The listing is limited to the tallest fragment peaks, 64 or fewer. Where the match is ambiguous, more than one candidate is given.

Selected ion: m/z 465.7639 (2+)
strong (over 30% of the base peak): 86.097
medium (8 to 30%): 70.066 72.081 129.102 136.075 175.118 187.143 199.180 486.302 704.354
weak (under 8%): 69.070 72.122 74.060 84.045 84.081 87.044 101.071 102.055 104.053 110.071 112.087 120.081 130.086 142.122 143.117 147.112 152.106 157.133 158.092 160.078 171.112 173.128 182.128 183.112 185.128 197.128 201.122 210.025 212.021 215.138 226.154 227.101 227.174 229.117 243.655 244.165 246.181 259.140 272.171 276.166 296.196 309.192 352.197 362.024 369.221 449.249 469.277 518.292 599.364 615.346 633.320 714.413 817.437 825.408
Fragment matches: y1 (175.118), y2 (276.166), y4 (518.292), y5 (633.320), y6 (704.354), y7 (817.437), b2 (227.174), y1-NH3 (158.092), y2-NH3 (259.140), a2 (199.180), int IA-CO (157.133), int IA (185.128), int DL-CO (201.122), int DL (229.117), Imm-T (74.060), Imm-E-H2O (84.045), Imm-L/I (86.097), Imm-E (102.055), Imm-R-NH3 (112.087)
Interpretation: IIADLETR, probability 99%
Formula: C40H71N11O14
Calculated monoisotopic mass: 929.5182 Da
Error: -5.3 ppm
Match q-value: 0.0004
Source protein: Uncharacterized protein (NITMOv2_1725, A0A0K2GB22)
Protein positions: 459-466
Protein's organism: Nitrospira moscoviensis
Observed mass: 929.513 Da
Residues whose order the peaks leave open: L5-E6

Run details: Species: Nitrospira moscoviensis. Experimental condition: run type: fraction series; strain: M-1; genome: NZ_CP011801.1; material: cells; medium: NOB mineral salts medium with nitrite; setting: membrane bioreactor, steady state; extract: soluble protein fraction, high pH reversed-phase fractionated; fraction: high pH fraction 3. Cleaved with trypsin. The mass spectrometer used for acquisition was Q Exactive.